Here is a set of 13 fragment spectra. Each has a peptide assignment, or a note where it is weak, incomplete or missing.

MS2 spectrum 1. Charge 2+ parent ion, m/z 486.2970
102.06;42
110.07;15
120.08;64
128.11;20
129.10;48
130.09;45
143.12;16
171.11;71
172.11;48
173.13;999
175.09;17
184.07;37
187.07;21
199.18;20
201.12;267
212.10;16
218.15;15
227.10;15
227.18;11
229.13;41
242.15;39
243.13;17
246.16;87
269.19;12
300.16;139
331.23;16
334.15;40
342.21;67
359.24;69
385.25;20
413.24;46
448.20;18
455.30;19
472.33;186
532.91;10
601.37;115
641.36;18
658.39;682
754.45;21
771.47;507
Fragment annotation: 246.16 y2 | 359.24 y3 | 472.33 y4 | 601.37 y5 | 658.39 y6 | 771.47 y7 | 201.12 b2 | 172.11 y1-NH3 | 229.13 y2-NH3 | 342.21 y3-NH3 | 455.30 y4-NH3 | 641.36 y6-NH3 | 754.45 y7-NH3 | 173.13 a2 | 143.12 int(IG-CO) | 171.11 int(IG) | 187.07 int(GE) | 199.18 int(II-CO) | 227.18 int(II) | 243.13 int(EL) | 300.16 int(IGE) | 413.24 int(IIGE) | 102.06 immonium E
Possible identities:
- SIIGELLGR[Methyl] 0.90
Modifications: methylation on R9 | Molecular formula: C43H78N12O13 | Bond coverage: 6 of 8 | Neutral mass: 970.579 Da | Stretches of unproven order: S1-I2, G8-R9

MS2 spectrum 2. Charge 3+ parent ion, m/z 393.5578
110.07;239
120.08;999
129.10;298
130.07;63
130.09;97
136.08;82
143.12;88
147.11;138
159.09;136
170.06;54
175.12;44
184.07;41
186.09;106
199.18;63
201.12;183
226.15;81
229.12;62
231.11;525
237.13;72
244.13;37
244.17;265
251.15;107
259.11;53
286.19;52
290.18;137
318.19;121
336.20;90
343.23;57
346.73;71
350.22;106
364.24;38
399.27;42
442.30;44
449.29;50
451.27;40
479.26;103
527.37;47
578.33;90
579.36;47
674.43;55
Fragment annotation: 175.12 y1 | 451.27 y3 | 579.36 y4 | 290.18 y4²⁺ | 346.73 y5²⁺ | 136.08 immonium Y
Possible identities:
- NEELIKYLR as its M+1 isotope 0.75
- something else 0.25
Neutral mass: 1177.652 Da (M+1 peak)

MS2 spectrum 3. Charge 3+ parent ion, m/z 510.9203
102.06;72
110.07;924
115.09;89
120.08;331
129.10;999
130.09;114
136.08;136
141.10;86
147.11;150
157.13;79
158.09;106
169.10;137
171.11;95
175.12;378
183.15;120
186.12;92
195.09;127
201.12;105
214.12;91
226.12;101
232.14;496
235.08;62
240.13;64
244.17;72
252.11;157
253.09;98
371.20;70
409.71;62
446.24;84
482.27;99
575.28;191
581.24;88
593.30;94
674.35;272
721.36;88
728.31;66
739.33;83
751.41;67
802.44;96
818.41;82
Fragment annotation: 175.12 y1 | 232.14 y2 | 446.24 y4 | 575.28 y5 | 674.35 y6 | 802.44 y7 | 252.11 b2 | 581.24 b5 | 728.31 b6 | 158.09 y1-NH3 | 235.08 b2-NH3 | 102.06 immonium E | 110.07 immonium H | 120.08 immonium F
Possible identities:
- HNSQNFKVEVDGR as its M+1 isotope 0.99
Modifications: none | Molecular formula: C64H100N22O22 | Bond coverage: 8 of 12 | Neutral mass: 1529.739 Da (M+1 peak) | Stretches of unproven order: H1-N2, S3-N5, V10-D11

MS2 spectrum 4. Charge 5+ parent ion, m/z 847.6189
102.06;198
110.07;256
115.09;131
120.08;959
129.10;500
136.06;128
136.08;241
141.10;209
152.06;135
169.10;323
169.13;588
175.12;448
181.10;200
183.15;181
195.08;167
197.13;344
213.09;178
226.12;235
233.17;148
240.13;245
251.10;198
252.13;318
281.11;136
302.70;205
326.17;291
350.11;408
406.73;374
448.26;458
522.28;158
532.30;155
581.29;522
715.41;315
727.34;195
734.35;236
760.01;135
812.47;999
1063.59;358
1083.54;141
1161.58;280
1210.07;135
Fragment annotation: 175.12 y1 | 715.41 y7 | 812.47 y8 | 406.73 y8²⁺ | 581.29 y11²⁺ | 1083.54 b9 | 1210.07 b22²⁺ | 448.26 y9-H3PO4²⁺ | 1063.59 y11-H3PO4 | 532.30 y11-H3PO4²⁺ | 240.13 b2-H2O | 102.06 a1 | 141.10 int(PA-CO) | 169.10 int(PA) | 169.13 int(PV-CO) | 197.13 int(PV) | 213.09 int(DP) | 350.11 int(PAT[Phospho]) | 110.07 immonium H | 120.08 immonium F
Possible identities:
- EKVDLFVHDPS[Phospho]EPAISHAPTPAPVIETIPAT[Phospho]PPASSVVR as its M+2 isotope 0.30
- EKVDLFVHDPSEPAISHAPT[Phospho]PAPVIETIPAT[Phospho]PPASSVVR as its M+2 isotope 0.20
- EKVDLFVHDPSEPAIS[Phospho]HAPTPAPVIETIPAT[Phospho]PPASSVVR as its M+2 isotope 0.10
- something else 0.40
The fragments leave the site open.
Neutral mass: 4233.058 Da (M+2 peak)

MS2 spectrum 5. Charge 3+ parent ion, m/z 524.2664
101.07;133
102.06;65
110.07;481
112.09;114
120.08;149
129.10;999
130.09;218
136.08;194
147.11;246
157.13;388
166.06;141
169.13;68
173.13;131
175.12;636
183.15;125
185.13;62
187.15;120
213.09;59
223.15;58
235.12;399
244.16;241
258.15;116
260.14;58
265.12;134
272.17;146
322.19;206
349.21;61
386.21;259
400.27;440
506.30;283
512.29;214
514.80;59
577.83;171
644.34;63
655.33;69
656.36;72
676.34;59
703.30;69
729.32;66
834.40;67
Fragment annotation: 175.12 y1 | 272.17 y2 | 386.21 y4 | 703.30 y7 | 512.29 b4 | 101.07 immonium Q | 112.09 immonium R-NH3
Possible identities:
- RLNQLNGADSDGGPR as its M+1 isotope 0.60
- RLNQLN[Deamidated]GADSDGGPR 0.05
- something else 0.35
Deamidation and a 13C precursor both add about 1 Da.
Neutral mass: 1569.777 Da (M+1 peak)

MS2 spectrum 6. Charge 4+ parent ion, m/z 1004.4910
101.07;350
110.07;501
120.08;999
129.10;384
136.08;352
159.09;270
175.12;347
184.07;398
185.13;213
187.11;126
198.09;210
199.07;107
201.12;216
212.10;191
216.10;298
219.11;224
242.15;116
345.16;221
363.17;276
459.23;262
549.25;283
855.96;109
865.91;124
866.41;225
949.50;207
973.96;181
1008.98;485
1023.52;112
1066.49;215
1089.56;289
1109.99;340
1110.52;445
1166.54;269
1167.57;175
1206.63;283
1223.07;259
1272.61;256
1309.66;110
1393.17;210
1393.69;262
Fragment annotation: 175.12 y1 | 865.91 y15²⁺ | 1008.98 y18²⁺ | 1066.49 y19²⁺ | 1109.99 y20²⁺ | 1166.54 y21²⁺ | 1223.07 y22²⁺ | 1272.61 y23²⁺ | 216.10 b2 | 363.17 b3 | 198.09 b2-H2O | 199.07 b2-NH3 | 345.16 b3-H2O | 459.23 b4-NH3 | 549.25 b11-H2O²⁺ | 101.07 a1 | 185.13 int(LA) | 201.12 int(LS) | 242.15 int(LQ) | 110.07 immonium H | 120.08 immonium F | 159.09 immonium W | 866.41 y15²⁺ 13C
Possible identities:
- QSFLAAGGMDHLLQVLLSDASQSQGQGAAEEWENLRR as its M+2 isotope 0.60
- QSFLAAGGMDHLLQ[Deamidated]VLLSDASQSQGQGAAEEWENLRR as its M+1 isotope 0.30
Deamidation and a 13C precursor both add about 1 Da.
Neutral mass: 4013.935 Da (M+2 peak)

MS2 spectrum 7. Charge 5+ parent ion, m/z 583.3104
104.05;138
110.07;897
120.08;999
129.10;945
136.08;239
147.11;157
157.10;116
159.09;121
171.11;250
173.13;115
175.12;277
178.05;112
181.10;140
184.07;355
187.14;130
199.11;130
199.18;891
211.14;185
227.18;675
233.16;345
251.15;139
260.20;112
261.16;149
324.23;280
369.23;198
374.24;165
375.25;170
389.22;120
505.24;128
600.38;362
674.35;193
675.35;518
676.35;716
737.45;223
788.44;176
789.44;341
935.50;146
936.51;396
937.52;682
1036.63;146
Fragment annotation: 175.12 y1 | 600.38 y5 | 737.45 y6 | 369.23 y6²⁺ | 1036.63 y9 | 157.10 b2 | 129.10 a2 | 104.05 immonium M | 110.07 immonium H | 120.08 immonium F
Possible identities:
- GVPTAMTISHFPHGPTLMVSLHNVVLR as its M+1 isotope 0.60
- something else 0.40
Neutral mass: 2911.516 Da (M+1 peak)

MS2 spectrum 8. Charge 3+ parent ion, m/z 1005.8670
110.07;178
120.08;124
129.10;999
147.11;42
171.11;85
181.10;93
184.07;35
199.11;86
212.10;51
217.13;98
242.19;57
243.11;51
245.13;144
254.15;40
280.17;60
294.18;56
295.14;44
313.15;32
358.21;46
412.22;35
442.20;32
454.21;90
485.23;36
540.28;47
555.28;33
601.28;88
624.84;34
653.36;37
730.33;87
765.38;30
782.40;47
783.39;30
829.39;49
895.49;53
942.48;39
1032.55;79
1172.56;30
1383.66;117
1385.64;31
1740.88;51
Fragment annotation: 147.11 y1 | 294.18 y2 | 454.21 y3 | 601.28 y4 | 730.33 y5 | 829.39 y6 | 942.48 y7 | 1172.56 y9 | 1383.66 y11 | 1740.88 y14 | 242.19 b2 | 129.10 y1-H2O | 295.14 int(PNT-H2O) | 313.15 int(PNT) | 358.21 int(PFL) | 412.22 int(PTVN) | 442.20 int(PNTE) | 485.23 int(NQIE) | 540.28 int(PTVNQ) | 555.28 int(PNTEL) | 653.36 int(PTVNQI) | 110.07 immonium H | 120.08 immonium F
Possible identities:
- IKPTVNQIEIHPFLPNTELVEFC[Carbamidomethyl]FK as its M+2 isotope 0.75
- IKPTVN[Deamidated]QIEIHPFLPNTELVEFC[Carbamidomethyl]FK as its M+1 isotope 0.10
- something else 0.15
Deamidation and a 13C precursor both add about 1 Da.
Neutral mass: 3014.579 Da (M+2 peak)

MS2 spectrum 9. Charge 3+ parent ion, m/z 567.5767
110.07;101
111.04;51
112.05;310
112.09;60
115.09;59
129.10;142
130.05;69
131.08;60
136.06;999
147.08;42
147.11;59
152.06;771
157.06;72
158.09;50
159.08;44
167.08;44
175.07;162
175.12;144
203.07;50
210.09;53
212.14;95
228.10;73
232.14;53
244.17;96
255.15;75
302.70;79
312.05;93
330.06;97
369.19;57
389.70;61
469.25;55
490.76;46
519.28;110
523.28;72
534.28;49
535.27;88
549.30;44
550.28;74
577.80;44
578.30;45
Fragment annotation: nothing assigned
Possible identities: no reliable match
Neutral mass: 1699.708 Da

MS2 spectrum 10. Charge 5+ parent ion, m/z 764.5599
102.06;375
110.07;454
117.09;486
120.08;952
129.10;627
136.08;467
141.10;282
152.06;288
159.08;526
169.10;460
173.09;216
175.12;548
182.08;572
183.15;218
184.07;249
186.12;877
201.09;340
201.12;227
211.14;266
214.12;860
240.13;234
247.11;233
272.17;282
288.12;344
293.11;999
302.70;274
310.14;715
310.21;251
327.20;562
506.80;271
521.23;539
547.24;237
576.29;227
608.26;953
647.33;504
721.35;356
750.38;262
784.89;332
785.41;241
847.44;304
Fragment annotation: 175.12 y1 | 521.23 y5 | 608.26 y6 | 721.35 y7 | 547.24 b5 | 785.41 y15-H2O²⁺ | 184.07 b2-H2O | 240.13 int(PAA) | 310.14 int(PPD) | 102.06 immonium E | 110.07 immonium H | 120.08 immonium F | 136.08 immonium Y
Possible identities:
- SNHAHPPS[Phospho]PAATPPDLPADFEIHTYAPALLSGSSDR as its M+2 isotope 0.30
- SNHAHPPSPAAT[Phospho]PPDLPADFEIHTYAPALLSGSSDR as its M+2 isotope 0.20
- SNHAHPPSPAATPPDLPADFEIHTY[Phospho]APALLSGSSDR as its M+2 isotope 0.05
- something else 0.45
The fragments leave the site open.
Neutral mass: 3817.763 Da (M+2 peak)

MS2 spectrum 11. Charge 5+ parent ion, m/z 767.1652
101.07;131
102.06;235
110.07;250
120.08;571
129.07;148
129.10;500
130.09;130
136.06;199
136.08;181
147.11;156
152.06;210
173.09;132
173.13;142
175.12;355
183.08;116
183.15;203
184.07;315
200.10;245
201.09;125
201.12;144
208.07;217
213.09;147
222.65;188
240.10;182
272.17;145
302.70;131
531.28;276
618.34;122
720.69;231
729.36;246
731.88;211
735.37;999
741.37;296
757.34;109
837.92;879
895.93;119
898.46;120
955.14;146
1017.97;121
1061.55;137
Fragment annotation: 175.12 y1 | 731.88 y11²⁺ | 837.92 y13²⁺ | 1017.97 y16²⁺ | 200.10 b2 | 757.34 b7 | 183.08 b2-NH3 | 101.07 immonium Q | 102.06 immonium E | 110.07 immonium H | 120.08 immonium F | 136.08 immonium Y
Possible identities:
- AQEDLAELPPRPTS[Phospho]PINMDPDIAEEFREHYLR as its M+2 isotope 0.50
- AQEDLAELPPRPT[Phospho]SPINMDPDIAEEFREHYLR as its M+2 isotope 0.10
- something else 0.40
The fragments leave the site open.
Neutral mass: 3830.790 Da (M+2 peak)

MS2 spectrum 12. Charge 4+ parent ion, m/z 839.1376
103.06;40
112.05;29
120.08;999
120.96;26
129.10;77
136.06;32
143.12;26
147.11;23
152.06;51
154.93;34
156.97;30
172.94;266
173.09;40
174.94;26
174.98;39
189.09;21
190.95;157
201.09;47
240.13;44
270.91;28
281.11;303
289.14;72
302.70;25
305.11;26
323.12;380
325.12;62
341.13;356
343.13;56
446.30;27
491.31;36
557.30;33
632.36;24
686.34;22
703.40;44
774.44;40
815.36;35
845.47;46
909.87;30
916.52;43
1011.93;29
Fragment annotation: nothing assigned
Possible identities: unknown
Neutral mass: 3352.521 Da

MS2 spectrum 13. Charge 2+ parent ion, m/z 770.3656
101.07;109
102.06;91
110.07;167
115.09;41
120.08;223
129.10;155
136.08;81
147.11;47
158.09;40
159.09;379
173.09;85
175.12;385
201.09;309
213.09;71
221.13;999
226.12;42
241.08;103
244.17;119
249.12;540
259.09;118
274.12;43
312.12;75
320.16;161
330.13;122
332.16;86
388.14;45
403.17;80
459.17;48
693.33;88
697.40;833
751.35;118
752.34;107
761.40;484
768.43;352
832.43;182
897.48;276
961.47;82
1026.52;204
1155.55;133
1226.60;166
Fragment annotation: 175.12 y1 | 761.40 y7 | 832.43 y8 | 961.47 y9 | 249.12 b2 | 320.16 b3 | 158.09 y1-NH3 | 697.40 y7-CH4SO | 768.43 y8-CH4SO | 897.48 y9-CH4SO | 1026.52 y10-CH4SO | 1226.60 y12-CH4SO | 221.13 a2 | 312.12 int(AEE-H2O) | 330.13 int(AEE) | 388.14 int(EEE) | 459.17 int(AEEE) | 102.06 immonium E | 120.08 immonium F
Possible identities:
- TFAEEEAPTGM[Oxidation]LAR as its M+1 isotope 0.85
- something else 0.15
Modifications: oxidation on M11 | Molecular formula: C65H103N17O24S | Bond coverage: 6 of 13 | Neutral mass: 1538.717 Da (M+1 peak) | Stretches of unproven order: T1-F2, P8-A13

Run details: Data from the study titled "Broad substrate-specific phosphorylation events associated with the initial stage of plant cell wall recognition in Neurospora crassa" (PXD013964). Sample species: Neurospora crassa. Enzymatic digestion was performed using trypsin. Instrument for these spectra: Q Exactive.